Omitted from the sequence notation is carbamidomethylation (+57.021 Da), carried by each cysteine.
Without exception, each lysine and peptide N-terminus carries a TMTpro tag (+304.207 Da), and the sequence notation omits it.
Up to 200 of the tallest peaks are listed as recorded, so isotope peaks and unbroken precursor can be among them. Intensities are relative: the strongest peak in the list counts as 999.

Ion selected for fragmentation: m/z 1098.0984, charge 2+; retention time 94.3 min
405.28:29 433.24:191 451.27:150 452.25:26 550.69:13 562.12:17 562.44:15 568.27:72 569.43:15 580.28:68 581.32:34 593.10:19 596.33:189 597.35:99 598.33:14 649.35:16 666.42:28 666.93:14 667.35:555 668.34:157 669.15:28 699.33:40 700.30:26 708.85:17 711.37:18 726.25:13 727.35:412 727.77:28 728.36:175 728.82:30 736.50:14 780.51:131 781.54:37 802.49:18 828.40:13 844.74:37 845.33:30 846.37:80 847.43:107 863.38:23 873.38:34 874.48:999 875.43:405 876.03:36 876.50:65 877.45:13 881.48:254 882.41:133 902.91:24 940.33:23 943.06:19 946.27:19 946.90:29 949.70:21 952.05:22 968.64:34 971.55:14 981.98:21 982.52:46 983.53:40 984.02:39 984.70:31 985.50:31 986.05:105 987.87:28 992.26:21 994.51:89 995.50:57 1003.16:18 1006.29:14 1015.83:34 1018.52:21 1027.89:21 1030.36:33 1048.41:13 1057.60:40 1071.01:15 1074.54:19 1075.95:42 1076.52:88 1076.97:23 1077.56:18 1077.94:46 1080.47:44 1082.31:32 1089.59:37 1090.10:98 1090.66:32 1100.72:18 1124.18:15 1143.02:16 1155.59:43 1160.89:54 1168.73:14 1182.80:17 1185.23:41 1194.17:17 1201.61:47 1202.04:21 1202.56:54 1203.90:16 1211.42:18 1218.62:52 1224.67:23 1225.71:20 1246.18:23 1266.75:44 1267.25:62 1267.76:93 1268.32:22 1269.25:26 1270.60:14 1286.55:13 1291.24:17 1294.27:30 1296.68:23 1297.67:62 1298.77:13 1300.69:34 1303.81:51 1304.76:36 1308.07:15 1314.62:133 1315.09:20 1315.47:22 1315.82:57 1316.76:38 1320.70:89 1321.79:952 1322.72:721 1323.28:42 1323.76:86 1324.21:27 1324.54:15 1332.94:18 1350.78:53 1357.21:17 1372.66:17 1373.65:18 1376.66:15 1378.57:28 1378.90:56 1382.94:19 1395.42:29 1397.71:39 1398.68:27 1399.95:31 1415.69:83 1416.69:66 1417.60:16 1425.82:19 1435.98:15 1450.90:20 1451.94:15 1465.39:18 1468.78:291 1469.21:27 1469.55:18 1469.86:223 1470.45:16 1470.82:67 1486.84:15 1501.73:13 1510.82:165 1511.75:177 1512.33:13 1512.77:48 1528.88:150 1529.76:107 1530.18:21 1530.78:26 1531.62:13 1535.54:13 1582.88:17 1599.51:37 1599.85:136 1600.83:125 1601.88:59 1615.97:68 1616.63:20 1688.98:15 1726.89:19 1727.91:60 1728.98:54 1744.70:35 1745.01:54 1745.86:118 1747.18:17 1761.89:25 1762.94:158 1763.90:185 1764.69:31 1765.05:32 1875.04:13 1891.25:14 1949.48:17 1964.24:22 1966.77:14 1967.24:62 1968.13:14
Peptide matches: {"QYMFPETLTISEK": 0.99}
Chemical formula: C88[13C]14H161N17[15N]4O29S
Calculated monoisotopic mass: 2194.1841 Da
Error: -0.8 ppm
Explained intensity: 63%
Bond coverage: 11 of 12
Species: Macaca mulatta
Order not fixed by the main ion series: E6-T7
Marked peaks: 405.28 = a1+, 433.24 = b1+, 451.27 = y1+, 452.25 = y1+ iso1, 568.27 = a2+, 580.28 = y2+, 581.32 = y2+ iso1, 596.33 = b2+, 597.35 = b2+ iso1, 667.35 = y3+, 668.34 = y3+ iso1, 699.33 = a3+, 727.35 = b3+, 780.51 = y4+, 781.54 = y4+ iso1, 846.37 = a4+, 874.48 = b4+, 875.43 = b4+ iso1, 881.48 = y5+, 882.41 = y5+ iso1, 994.51 = y6+, 995.50 = y6+ iso1, 1201.61 = b7+, 1224.67 = y8+, 1225.71 = y8+ iso1, 1296.68 = b8-H2O+, 1297.67 = b8-NH3+, 1298.77 = b8-NH3+ iso1, 1303.81 = y9-H2O+, 1314.62 = b8+, 1321.79 = y9+, 1322.72 = y9+ iso1, 1397.71 = b9-H2O+, 1415.69 = b9+, 1416.69 = b9+ iso1, 1468.78 = y10+, 1510.82 = b10-H2O+, 1511.75 = b10-NH3+, 1528.88 = b10+, 1529.76 = b10+ iso1, 1599.85 = y11+, 1600.83 = y11+ iso1, 1727.91 = b12-NH3+, 1728.98 = b12-NH3+ iso1, 1745.86 = y12-NH3+, 1762.94 = y12+, 1763.90 = y12+ iso1

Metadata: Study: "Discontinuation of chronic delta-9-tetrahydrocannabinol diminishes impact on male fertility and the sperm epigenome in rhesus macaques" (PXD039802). The biological source of the sample is Macaca mulatta. Sample details: run type: fraction series; material: seminal fluid; mixed conditions: pre-THC, moderate THC, heavy THC and post-discontinuation samples plus pooled reference. The digesting enzyme was trypsin. The instrument used was Orbitrap Fusion. The fragment scans are low resolution (about ±0.5 m/z).